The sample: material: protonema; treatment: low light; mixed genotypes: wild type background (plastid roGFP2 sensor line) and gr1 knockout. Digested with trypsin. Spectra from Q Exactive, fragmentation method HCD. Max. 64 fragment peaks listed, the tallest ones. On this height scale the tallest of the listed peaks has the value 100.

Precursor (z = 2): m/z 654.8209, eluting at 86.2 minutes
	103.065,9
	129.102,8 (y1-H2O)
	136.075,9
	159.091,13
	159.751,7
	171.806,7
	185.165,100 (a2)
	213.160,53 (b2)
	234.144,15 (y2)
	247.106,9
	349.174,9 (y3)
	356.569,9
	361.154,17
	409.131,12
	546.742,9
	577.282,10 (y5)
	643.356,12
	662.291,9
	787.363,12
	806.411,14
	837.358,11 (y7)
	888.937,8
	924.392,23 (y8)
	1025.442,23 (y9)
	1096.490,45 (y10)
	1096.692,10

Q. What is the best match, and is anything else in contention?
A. LVATSMEEVDSK [confident]

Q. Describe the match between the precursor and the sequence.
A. The error is -0.5 ppm relative to the theoretical m/z of 654.8212.

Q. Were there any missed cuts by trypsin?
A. Zero.

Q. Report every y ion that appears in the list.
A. y2, y3, y5, y7, y8, y9 and y10.

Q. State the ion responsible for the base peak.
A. The ion at m/z 185.165 is a2, corresponding to the first 2 residues (LV), charge 1+, minus CO.